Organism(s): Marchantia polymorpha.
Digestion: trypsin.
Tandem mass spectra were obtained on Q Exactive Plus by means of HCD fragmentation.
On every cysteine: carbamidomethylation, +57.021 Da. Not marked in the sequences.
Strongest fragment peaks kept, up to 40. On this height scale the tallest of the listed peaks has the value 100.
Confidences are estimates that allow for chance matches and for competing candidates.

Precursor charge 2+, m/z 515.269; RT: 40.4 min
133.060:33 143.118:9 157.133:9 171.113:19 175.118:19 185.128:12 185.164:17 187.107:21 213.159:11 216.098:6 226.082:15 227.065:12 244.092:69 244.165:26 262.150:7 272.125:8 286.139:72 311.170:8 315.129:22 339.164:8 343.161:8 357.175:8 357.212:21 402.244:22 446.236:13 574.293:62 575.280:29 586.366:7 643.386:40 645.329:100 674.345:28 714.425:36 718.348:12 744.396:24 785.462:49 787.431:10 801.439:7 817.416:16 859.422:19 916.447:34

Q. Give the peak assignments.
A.
175.118	y1 +R
402.244	y3 +IN
574.293	y5 +GD
645.329	y6 +A
744.396	y7 +V
859.422	y8 +D
916.447	y9 +G
171.113	b2 +LG
286.139	b3 +D
143.118	a2
272.125	int(GDV)
343.161	int(DIN)

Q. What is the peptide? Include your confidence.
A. LGDVAGDINR (99%)
Further peaks fit a co-eluting peptide: ENIVEAAER [z=2] - b2 244.092, b3 357.175, y4 446.236, y5 575.280, y6 674.345, y7 787.431